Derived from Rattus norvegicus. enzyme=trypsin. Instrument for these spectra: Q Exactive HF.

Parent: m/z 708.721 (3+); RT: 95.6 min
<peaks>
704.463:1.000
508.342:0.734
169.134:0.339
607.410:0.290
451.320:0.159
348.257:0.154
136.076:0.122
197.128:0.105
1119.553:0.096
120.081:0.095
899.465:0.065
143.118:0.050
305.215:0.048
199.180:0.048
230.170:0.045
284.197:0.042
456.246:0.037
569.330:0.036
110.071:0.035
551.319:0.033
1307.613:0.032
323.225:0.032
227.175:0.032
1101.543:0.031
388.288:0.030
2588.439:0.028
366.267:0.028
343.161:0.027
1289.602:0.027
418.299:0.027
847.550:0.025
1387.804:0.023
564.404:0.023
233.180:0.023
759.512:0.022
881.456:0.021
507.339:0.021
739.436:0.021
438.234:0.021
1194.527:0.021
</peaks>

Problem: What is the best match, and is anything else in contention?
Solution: ILGLGDLGC(+57.02)YGMGIPVGK(+304.21) [confident]

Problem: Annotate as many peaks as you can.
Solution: immonium Y (136.076) | PV-CO internal (169.134) | PV internal (197.128) | a2 (199.180) | b2 (227.175) | b3 (284.197) | cleaved tag (305.215) | GLGD internal (343.161) | y1 (451.320) | y2 (508.342) | b6-H2O (551.319) | b6 (569.330) | y3 (607.410) | y4 (704.463) | b8 (739.436) | b9-H2O (881.456) | b9 (899.465) | b11-H2O (1101.543) | b11 (1119.553) | b13-H2O (1289.602) | b13 (1307.613)

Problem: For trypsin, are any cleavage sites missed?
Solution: No.

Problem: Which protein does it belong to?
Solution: Malic enzyme (Me3, A0A0G2K4C6), residues 245 to 262; it is shared, with other genes numbering 1.